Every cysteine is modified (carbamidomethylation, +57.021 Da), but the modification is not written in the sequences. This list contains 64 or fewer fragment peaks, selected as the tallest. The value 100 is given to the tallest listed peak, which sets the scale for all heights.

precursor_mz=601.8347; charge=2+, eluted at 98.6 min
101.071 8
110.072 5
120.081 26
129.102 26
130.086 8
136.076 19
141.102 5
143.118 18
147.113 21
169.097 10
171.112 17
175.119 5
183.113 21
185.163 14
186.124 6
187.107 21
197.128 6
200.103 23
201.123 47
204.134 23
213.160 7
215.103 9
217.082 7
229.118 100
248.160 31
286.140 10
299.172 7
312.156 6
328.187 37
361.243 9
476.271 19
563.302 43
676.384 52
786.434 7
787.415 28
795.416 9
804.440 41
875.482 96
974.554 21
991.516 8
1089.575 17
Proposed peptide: LDVAQLSDITK [99%]
Mods: none
Chemical formula: C52H91N13O19
Precursor mass error: -0.5 ppm
Backbone bonds with an ion: 10 of 10
Measured neutral mass: 1201.655 Da
Peak annotations: 229.118 = b2, 875.482 = y8, 676.384 = y6, 201.123 = a2, 563.302 = y5, 804.440 = y7, 328.187 = b3, 248.160 = y2, 787.415 = y7-NH3, 129.102 = y1-H2O, 200.103 = int. AQ, 147.113 = y1, 974.554 = y9, 187.107 = int. DV-CO, 476.271 = y4, 143.118 = int. VA-CO, 171.112 = int. VA, 1089.575 = y10, 286.140 = int. DVA, 215.103 = int. DV, 361.243 = y3, 101.071 = immonium Q, 130.086 = y1-NH3, 299.172 = int. VAQ, 786.434 = y7-H2O

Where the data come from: Digestion was done with trypsin. Instrument: Q Exactive HF (fragmentation by HCD).